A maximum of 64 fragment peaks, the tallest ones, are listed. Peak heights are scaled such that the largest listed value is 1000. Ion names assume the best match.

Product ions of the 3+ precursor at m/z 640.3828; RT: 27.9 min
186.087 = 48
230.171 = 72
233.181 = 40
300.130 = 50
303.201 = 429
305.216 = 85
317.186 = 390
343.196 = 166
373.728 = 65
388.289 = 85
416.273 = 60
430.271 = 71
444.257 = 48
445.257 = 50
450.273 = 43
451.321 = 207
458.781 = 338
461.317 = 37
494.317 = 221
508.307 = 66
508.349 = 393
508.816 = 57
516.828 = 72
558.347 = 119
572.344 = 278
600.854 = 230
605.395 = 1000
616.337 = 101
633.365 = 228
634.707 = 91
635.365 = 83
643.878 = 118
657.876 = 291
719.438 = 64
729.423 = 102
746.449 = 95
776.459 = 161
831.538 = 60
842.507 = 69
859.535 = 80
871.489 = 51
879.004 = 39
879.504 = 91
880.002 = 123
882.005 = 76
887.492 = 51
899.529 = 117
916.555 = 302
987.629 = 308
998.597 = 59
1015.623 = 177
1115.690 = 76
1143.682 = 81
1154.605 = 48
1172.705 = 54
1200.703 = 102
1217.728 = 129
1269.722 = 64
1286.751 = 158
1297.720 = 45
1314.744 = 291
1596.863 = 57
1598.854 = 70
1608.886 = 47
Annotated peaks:
y1 +K[+304.2071]: 451.321
y3 +PG: 605.395
y3++: 303.201
y4 +N: 719.438
y5 +G: 776.459
b1 +[+304.2071]-R: 461.317
b3 +GD: 633.365
b3++: 317.186
b4 +I: 746.449
b4++: 373.728
b5 +I: 859.535
b5++: 430.271
b6 +G: 916.555
b6++: 458.781
b7 +V: 1015.623
b8 +Q: 1143.682
b8++: 572.344
b9 +G: 1200.703
b9++: 600.854
b10 +N: 1314.744
b10++: 657.876
y6-NH3: 887.492
b3-NH3: 616.337
b4-NH3: 729.423
b5-NH3: 842.507
b6-NH3: 899.529
b7-NH3: 998.597
b10-NH3: 1297.720
a5: 831.538
a7: 987.629
a8: 1115.690
a9: 1172.705
a10: 1286.751
precursor-NH3+++: 634.707
int. QG: 186.087
int. QGN: 300.130
whole tag: 305.216
Suggested sequence: [+304.2071]-RGDIIGVQGNPGK[+304.2071]
Estimated confidence: high
Elemental formula: C71[13C]14H145N21[15N]4O24 | Monoisotopic mass: 1918.1245 Da | Mass error: +1.1 ppm | Bond coverage: 10 of 12 | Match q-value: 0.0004 | Protein: Lysine--tRNA ligase (KARS1, Q15046) | Position in protein: 178-190 | Observed mass: 1918.127 Da | Residues whose order the peaks leave open: G2-D3, P11-G12

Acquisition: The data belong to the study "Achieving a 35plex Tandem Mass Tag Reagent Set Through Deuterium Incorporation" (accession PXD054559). Source organism: Homo sapiens. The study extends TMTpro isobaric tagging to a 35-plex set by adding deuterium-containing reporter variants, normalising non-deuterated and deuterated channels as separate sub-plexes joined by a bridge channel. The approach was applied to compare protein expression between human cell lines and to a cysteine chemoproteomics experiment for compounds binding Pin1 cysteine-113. Sample conditions: material: cells. For digestion, trypsin was used. Precursors were fragmented using HCD.